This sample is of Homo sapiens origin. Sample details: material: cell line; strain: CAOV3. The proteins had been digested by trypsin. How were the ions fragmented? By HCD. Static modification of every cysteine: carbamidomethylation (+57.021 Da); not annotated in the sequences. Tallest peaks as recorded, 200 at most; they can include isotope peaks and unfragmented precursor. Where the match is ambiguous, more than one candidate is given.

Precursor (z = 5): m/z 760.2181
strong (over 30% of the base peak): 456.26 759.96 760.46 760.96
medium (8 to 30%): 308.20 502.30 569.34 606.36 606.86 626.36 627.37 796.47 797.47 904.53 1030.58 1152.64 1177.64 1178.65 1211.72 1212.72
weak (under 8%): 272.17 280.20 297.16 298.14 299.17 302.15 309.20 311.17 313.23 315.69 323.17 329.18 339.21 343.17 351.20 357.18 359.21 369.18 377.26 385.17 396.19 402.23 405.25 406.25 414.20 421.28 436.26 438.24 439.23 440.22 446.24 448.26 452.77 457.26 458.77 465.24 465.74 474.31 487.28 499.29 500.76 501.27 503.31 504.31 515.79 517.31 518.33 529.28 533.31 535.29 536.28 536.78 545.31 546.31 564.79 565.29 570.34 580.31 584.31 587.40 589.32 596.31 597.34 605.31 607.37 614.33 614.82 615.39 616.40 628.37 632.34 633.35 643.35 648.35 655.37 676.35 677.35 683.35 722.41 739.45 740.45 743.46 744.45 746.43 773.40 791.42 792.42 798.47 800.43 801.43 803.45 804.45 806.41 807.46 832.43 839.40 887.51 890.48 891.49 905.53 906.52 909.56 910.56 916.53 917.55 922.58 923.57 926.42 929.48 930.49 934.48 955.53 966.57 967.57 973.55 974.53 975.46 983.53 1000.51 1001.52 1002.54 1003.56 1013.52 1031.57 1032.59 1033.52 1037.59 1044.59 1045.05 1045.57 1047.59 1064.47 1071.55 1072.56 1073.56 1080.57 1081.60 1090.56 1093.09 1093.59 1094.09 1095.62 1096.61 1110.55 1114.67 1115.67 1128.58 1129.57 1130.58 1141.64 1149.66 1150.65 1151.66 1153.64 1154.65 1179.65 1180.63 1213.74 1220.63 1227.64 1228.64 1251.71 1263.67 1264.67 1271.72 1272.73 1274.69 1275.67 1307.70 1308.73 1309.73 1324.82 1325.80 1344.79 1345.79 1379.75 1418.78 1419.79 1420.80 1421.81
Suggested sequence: LQPPPPLPFGLGGFPPPPGVSPAEAAGVGEGLGLGLPSPR - 90%
Molecular formula: C178H274N44O48
Calculated monoisotopic mass: 3796.0352 Da
From protein: Proline-rich protein PRCC (PRCC, Q92733)
Residues: 77-116
Neutral mass: 3796.054 Da
Labelled peaks: y2 +PR = 272.17, y3 +S = 359.21, y4 +P = 456.26, y5 +L = 569.34, y6 +G = 626.36, y7 +L = 739.45, y8 +G = 796.47, y9 +L = 909.56, y10 +G = 966.57, y11 +E = 1095.62, y12 +G = 1152.64, y13 +V = 1251.71, y14 +G = 1308.73, y15 +A = 1379.75, y24^2+ = 1093.09, y27^2+ +FPP = 1263.67, b3 +LQP = 339.21, b4 +P = 436.26, b5 +P = 533.31, b10 = 1044.59, b13 +LGG = 1271.72, b14 +F = 1418.78, y4-H2O = 438.24, y4-NH3 = 439.23, int PAE = 298.14, int AAGV = 299.17, int PFG = 302.15, int PPL = 308.20, int QPP = 323.17, int PPGV = 351.20, int GEGL = 357.18, int SPAE = 385.17, int PPPL = 405.25, int PPPPG = 446.24, int PPPGV = 448.26, int PPPPL = 502.30, int PFGLGG = 529.28, int PPPGVS = 535.29, int PPPPGV = 545.31, int PPL isotope = 309.20, int PPPL isotope = 406.25, y4 isotope = 457.26, int PPPPL isotope = 503.31, int PPPPL 2nd isotope = 504.31, int PPPPGV isotope = 546.31, y5 isotope = 570.34, y6 isotope = 627.37, y6 2nd isotope = 628.37, y7 isotope = 740.45, y8 isotope = 797.47, y8 2nd isotope = 798.47, y9 isotope = 910.56, y10 isotope = 967.57, y24^2+ isotope = 1093.59, y24^2+ 2nd isotope = 1094.09, y12 isotope = 1153.64, y12 2nd isotope = 1154.65, b13 isotope = 1272.73, y14 isotope = 1309.73, b14 isotope = 1419.79, b14 2nd isotope = 1420.80, b14 3rd isotope = 1421.81